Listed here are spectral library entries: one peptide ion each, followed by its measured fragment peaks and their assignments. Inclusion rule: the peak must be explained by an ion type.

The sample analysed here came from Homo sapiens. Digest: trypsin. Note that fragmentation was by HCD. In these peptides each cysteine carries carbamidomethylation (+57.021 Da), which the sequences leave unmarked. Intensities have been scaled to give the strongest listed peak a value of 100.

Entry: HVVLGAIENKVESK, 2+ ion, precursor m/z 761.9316
110.072=28% (imm(H))
129.102=3% (y1-H2O)
147.113=2% (y1)
209.140=59% (a2)
216.134=3% (y2-H2O)
234.145=24% (y2)
237.134=100% (b2)
318.193=39% (b3-H2O)
336.203=37% (b3)
345.177=5% (y3-H2O)
363.189=5% (y3)
449.286=23% (b4)
462.252=7% (y4)
506.305=4% (b5)
577.346=9% (b6)
690.429=8% (b7)
704.391=11% (y6)
819.476=5% (b8)
833.439=8% (y7)
946.513=4% (y8)
1017.570=4% (y9)
1061.621=4% (b10)
1074.589=26% (y10)
1187.673=23% (y11)
1286.735=47% (y12)
Probability: 0.99

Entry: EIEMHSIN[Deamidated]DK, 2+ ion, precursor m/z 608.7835
102.056=22% (a1)
110.072=50% (imm(H))
129.103=58% (y1-H2O)
130.087=35% (y1-NH3)
147.113=60% (y1)
173.129=12% (internal-SI-CO)
201.123=9% (internal-SI)
215.140=87% (a2)
225.100=9% (internal-HS)
225.124=22% (b2-H2O)
243.135=16% (b2)
244.130=10% (y2-H2O)
262.140=100% (y2)
354.166=12% (b3-H2O)
372.177=14% (b3)
377.167=41% (y3)
453.211=13% (internal-HSIN[Deamidated])
478.710=11% (y8-H2O²⁺)
490.251=12% (y4)
577.285=23% (y5)
599.776=30% (prec-H2O²⁺)
600.277=32% (prec-H2O²⁺ 13C)
622.263=14% (b5-H2O)
709.296=14% (b6-H2O)
714.339=13% (y6)
845.378=14% (y7)
956.416=13% (y8-H2O)
974.431=19% (y8)
Probability: 0.99